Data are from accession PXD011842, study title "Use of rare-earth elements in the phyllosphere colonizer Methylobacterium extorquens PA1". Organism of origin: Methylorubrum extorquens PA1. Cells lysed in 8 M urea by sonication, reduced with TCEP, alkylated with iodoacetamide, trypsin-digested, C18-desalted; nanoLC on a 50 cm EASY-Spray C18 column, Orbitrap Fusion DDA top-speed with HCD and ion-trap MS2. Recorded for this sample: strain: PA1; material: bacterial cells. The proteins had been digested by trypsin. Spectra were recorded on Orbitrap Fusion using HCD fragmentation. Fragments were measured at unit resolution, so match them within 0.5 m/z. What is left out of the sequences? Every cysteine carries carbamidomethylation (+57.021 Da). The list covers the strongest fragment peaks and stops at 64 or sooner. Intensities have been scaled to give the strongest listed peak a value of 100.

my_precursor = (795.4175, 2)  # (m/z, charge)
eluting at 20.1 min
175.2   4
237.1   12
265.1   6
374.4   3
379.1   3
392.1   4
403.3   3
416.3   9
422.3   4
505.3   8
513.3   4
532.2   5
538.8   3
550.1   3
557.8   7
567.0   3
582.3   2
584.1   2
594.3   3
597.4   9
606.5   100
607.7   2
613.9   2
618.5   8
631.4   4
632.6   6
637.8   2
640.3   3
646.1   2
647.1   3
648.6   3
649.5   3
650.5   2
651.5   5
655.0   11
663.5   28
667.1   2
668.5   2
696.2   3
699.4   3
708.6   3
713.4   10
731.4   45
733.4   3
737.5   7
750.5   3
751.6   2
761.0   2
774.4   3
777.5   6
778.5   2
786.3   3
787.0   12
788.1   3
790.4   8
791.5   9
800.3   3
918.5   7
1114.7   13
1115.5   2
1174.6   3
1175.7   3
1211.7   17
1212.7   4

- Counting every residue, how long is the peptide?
  14 residues in total.

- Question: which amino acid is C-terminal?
  Arginine, symbol R.

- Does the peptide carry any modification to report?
  Nope.

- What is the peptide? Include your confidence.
  TYNPPVKGDSDKIR
How sure: very strong, 99%

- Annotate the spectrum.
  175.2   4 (y1)
237.1   12 (a2)
265.1   6 (b2)
374.4   3 (none)
379.1   3 (b3)
392.1   4 (none)
403.3   3 (none)
416.3   9 (y3)
422.3   4 (none)
505.3   8 (none)
513.3   4 (y4-H2O)
532.2   5 (none)
538.8   3 (none)
550.1   3 (none)
557.8   7 (y10++)
567.0   3 (none)
582.3   2 (none)
584.1   2 (none)
594.3   3 (none)
597.4   9 (y11-H2O++)
606.5   100 (y11++)
607.7   2 (none)
613.9   2 (none)
618.5   8 (y5)
631.4   4 (none)
632.6   6 (none)
637.8   2 (none)
640.3   3 (none)
646.1   2 (none)
647.1   3 (none)
648.6   3 (none)
649.5   3 (none)
650.5   2 (none)
651.5   5 (none)
655.0   11 (none)
663.5   28 (y12++)
667.1   2 (none)
668.5   2 (none)
696.2   3 (none)
699.4   3 (none)
708.6   3 (none)
713.4   10 (none)
731.4   45 (none)
733.4   3 (y6)
737.5   7 (none)
750.5   3 (none)
751.6   2 (none)
761.0   2 (none)
774.4   3 (none)
777.5   6 (none)
778.5   2 (none)
786.3   3 (none)
787.0   12 (none)
788.1   3 (none)
790.4   8 (y7)
791.5   9 (none)
800.3   3 (b7)
918.5   7 (y8)
1114.7   13 (y10)
1115.5   2 (none)
1174.6   3 (b11)
1175.7   3 (b11 iso1)
1211.7   17 (y11)
1212.7   4 (y11 iso1)

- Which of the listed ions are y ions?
  y1, y3, y5, y6, y7, y8, y10, y11 and y12.